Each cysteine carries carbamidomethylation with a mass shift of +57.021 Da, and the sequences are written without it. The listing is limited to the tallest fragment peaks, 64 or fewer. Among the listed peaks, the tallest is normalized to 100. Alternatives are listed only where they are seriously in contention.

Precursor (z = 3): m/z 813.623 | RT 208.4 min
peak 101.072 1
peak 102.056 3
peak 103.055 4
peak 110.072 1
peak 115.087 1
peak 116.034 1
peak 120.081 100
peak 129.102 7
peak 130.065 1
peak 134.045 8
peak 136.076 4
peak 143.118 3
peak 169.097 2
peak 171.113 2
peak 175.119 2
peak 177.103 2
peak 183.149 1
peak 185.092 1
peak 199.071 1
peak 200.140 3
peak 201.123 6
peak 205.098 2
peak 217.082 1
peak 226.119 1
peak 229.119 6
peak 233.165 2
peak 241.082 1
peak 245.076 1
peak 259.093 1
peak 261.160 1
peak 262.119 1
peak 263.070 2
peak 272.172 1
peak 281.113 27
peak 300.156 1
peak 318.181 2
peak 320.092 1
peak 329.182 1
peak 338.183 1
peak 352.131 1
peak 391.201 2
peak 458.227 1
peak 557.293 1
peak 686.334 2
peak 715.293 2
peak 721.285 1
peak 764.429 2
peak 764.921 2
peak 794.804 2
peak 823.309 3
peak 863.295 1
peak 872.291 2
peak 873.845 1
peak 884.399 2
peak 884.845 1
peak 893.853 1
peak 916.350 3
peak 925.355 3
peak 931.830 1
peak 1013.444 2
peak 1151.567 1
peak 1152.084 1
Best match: VEAKEES[Phospho]EES[Phospho]DEDM[Oxidation]GFGLFD
Probability correct: 0.90
Modified residues: phosphorylation on S7, phosphorylation on S10 and oxidation on M14 | Matched intensity: 75% | Observed mass: 2437.847 Da | Order taken from the database: V1-E2, K4-E5, S7-L18
Assignments:
| m/z | ion |
|---|---|
| 102.06 | E immonium |
| 116.03 | y1-H2O |
| 120.08 | F immonium |
| 134.05 | y1 |
| 143.12 | internal GL-CO |
| 171.11 | internal GL |
| 177.10 | internal GF-CO |
| 200.14 | internal AK |
| 201.12 | a2 |
| 205.10 | internal GF |
| 217.08 | internal DE-CO |
| 229.12 | b2 |
| 233.17 | internal LF-CO |
| 241.08 | internal EE-H2O |
| 245.08 | internal DE |
| 259.09 | internal EE |
| 261.16 | internal LF |
| 262.12 | internal GFG |
| 263.07 | internal DM[Oxidation] |
| 281.11 | y2 |
| 300.16 | b3 |
| 318.18 | internal FGL |
| 320.09 | internal DM[Oxidation]G |
| 329.18 | internal EAK |
| 352.13 | internal M[Oxidation]GF |
| 458.23 | internal EAKE |
| 557.29 | b5 |
| 686.33 | b6 |
| 884.40 | b8-H3PO4 |
| 1013.44 | b9-H3PO4 |

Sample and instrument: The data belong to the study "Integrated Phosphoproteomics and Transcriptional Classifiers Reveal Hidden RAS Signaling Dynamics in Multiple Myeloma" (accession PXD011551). The specimen is from Homo sapiens. Experimental condition: health: multiple myeloma; strain: MM.1S; extract: phosphopeptide enrichment (Fe3+-IMAC). enzyme=trypsin. The fragmentation method was HCD, and the measurements were made on Q Exactive Plus.